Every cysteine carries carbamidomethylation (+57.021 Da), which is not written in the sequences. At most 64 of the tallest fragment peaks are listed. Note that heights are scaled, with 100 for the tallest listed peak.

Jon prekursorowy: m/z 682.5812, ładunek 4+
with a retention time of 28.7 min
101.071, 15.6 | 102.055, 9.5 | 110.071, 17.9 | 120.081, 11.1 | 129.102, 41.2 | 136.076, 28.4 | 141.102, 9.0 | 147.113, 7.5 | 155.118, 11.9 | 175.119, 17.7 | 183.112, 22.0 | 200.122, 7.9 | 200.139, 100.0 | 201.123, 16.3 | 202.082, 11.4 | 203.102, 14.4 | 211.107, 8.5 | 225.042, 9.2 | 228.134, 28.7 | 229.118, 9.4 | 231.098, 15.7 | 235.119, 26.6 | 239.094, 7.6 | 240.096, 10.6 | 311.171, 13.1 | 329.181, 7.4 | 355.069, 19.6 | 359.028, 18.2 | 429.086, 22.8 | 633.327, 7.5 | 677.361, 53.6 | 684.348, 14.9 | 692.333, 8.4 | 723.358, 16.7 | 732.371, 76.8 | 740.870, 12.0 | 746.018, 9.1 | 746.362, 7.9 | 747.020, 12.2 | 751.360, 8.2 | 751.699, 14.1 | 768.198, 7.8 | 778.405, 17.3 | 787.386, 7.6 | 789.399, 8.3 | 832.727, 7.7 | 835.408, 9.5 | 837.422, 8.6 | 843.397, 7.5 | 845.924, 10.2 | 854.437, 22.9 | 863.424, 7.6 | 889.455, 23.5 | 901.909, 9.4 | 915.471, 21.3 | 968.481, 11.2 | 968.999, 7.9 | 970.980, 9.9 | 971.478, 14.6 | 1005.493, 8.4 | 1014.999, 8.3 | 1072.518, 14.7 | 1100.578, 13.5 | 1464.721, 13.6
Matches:
1) NLTEQNSYSNIPHEGKHTPLYER (confidence 0.99)
Elemental formula: C118H179N35O40; Precursor mass error: -3.4 ppm; Backbone bonds with an ion: 11 of 22; Neutral mass: 2726.296 Da
Fragment assignments:
y1	175.119
y5	677.361
y6	778.405
y7	915.471
y9	1100.578
y12(2+)	732.371
y14(2+)	845.924
y15(2+)	889.455
y16(2+)	970.980
b2	228.134
b3	329.181
y12-18(2+)	723.358
y14-17(2+)	837.422
y17-18(2+)	1005.493
b2-17	211.107
b3-18	311.171
a2	200.139
internal NS	202.082
internal TE-28	203.102
internal TE	231.098
internal PH	235.119
immonium Q	101.071
immonium E	102.055
immonium H	110.071
immonium Y	136.076
y16(2+) 13C	971.478

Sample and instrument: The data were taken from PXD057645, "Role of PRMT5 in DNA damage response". The sample under study is from Homo sapiens. Conditions of this sample: treatment: untreated. Peptides were produced with trypsin as the protease. Fragment spectra were generated by HCD and measured on Orbitrap Exploris 240.